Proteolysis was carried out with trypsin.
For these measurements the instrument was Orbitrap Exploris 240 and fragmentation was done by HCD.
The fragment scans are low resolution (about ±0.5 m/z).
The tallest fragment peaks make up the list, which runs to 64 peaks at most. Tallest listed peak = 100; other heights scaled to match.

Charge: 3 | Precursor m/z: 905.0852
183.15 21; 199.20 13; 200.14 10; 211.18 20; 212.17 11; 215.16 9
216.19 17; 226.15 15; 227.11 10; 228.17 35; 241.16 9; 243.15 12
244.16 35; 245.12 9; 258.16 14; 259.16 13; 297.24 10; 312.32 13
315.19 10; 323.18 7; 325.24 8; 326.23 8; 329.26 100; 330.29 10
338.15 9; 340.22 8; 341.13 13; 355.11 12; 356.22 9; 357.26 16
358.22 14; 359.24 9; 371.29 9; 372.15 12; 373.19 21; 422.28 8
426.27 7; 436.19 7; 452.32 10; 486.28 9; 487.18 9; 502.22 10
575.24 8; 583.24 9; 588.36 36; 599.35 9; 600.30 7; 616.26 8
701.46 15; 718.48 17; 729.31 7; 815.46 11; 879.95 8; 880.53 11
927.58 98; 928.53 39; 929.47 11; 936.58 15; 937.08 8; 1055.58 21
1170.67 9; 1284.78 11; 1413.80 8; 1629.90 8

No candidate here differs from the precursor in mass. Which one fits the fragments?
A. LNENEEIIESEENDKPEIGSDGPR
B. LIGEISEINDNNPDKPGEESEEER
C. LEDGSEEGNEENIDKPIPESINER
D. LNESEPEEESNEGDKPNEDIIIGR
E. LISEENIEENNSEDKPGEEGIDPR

A. b and y ions matched in the spectrum: 16 for A, 6 for B, 4 for C, 5 for D and 3 for E.

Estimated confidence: confident
Fragment annotation: 211.18: b2-NH3; 228.17: b2; 312.32: y3-NH3; 329.26: y3; 340.22: b3-NH3; 357.26: b3; 426.27: y4-H2O; 583.24: b5-NH3; 588.36: y6; 600.30: b5; 701.46: y7; 729.31: b6; 815.46: y15(2+); 879.95: y16(2+); 927.58: y9; 928.53: y9 13C; 936.58: y17(2+); 1055.58: y10; 1170.67: y11; 1284.78: y12; 1413.80: y13; 1629.90: y15